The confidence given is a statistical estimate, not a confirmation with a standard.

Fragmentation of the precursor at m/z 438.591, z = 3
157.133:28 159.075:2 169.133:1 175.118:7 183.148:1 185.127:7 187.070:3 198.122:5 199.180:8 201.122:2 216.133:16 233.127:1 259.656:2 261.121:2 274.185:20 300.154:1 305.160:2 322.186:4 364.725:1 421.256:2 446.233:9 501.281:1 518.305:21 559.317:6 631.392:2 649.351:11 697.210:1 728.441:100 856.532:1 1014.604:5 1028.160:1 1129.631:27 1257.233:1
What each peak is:
m/z 157.133: a2
m/z 159.075: int(AS)
m/z 175.118: y1
m/z 185.127: b2
m/z 187.070: int(DA)
m/z 198.122: int(SK-H2O)
m/z 216.133: int(SK)
m/z 259.656: y4++
m/z 300.154: b3
m/z 305.160: y2-NH3
m/z 322.186: y2
m/z 364.725: y6++
m/z 421.256: y3
m/z 501.281: y4-NH3
m/z 518.305: y4
m/z 631.392: y5
m/z 728.441: y6
m/z 856.532: y7
m/z 1014.604: y9
m/z 1129.631: y10
Hits:
* ALDASKPLPVFR: almost certain
PTMs: none
Theoretical neutral mass: 1312.7503 Da
Intensity explained: 79%
Cleavages seen: 9 of 11
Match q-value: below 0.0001
Precursor neutral mass: 1312.751 Da

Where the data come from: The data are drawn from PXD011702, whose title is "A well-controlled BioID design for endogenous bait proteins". Species: Homo sapiens. Conditions of this sample: strain: HCT116; material: cells; treatment: doxorubicin and biotin; dose: doxorubicin 1 µM; biotin 50 µM; time: 24 h; medium: McCoy's 5A with dialyzed FBS; extract: streptavidin enrichment of biotinylated proteins. For digestion, trypsin was used. The instrument was Q Exactive. Fragments with a clear isotope pattern were recalculated as singly charged ions.